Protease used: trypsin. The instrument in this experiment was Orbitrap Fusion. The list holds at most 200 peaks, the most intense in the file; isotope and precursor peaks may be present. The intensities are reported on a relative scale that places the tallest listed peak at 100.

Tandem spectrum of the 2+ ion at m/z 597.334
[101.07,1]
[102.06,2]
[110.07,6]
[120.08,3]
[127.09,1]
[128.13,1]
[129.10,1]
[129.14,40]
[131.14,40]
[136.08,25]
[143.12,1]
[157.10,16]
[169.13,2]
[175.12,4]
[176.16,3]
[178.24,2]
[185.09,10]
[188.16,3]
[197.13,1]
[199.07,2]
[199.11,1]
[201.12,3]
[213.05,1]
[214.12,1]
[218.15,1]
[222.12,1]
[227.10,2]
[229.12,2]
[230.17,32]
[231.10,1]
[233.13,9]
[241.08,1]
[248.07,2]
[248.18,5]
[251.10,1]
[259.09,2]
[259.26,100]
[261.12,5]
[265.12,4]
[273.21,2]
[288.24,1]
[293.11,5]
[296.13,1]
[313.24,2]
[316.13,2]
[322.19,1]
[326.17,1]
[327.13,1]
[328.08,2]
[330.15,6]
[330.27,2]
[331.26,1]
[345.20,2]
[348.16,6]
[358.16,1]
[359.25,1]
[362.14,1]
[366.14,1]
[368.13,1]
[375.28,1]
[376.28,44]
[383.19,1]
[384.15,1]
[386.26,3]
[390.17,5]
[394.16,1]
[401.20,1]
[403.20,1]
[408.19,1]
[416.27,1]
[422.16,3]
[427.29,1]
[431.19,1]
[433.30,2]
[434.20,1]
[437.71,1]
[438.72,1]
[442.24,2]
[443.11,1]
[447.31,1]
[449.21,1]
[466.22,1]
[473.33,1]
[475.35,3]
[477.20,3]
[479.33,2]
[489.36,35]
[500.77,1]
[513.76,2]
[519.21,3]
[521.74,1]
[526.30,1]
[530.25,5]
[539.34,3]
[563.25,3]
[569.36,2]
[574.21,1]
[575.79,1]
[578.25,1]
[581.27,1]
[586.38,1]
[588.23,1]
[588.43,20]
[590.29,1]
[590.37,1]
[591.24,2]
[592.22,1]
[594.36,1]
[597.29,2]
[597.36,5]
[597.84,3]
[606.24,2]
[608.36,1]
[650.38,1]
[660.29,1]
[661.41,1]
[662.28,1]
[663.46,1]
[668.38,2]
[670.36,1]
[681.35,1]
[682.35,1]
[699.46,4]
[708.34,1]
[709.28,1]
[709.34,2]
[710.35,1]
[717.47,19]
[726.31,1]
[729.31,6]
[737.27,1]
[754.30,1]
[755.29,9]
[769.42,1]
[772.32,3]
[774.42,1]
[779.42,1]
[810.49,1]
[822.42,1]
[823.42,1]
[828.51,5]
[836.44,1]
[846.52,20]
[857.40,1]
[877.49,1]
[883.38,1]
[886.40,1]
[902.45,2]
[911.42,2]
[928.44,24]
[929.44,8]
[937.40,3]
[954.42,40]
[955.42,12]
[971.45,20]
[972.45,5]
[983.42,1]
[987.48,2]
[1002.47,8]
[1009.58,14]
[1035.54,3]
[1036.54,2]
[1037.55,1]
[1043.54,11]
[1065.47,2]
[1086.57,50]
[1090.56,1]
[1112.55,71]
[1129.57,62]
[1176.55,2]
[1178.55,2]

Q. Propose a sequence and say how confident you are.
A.
1. SPYEEVLK[+229.1629] [firm, 99%]

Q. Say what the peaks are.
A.
376.28 y1
129.14 tag reporter
131.14 tag reporter
489.36 y2
230.17 intact tag
136.08 Y immonium
846.52 y5
588.43 y3
717.47 y4
157.10 a2
1009.58 y6
185.09 b2
330.15 b3-H2O
348.16 b3
390.17 internal PYE
828.51 y5-H2O
699.46 y4-H2O
519.21 internal PYEE
477.20 b4
422.16 internal YEE
102.06 E immonium
606.24 b5
449.21 a4
358.16 internal EEV
588.23 b5-H2O
578.25 a5
359.25 y1-NH3
128.13 tag reporter

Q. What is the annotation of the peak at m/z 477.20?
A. The ion b4 accounts for m/z 477.20: the first 4 residues (SPYE), charge 1+.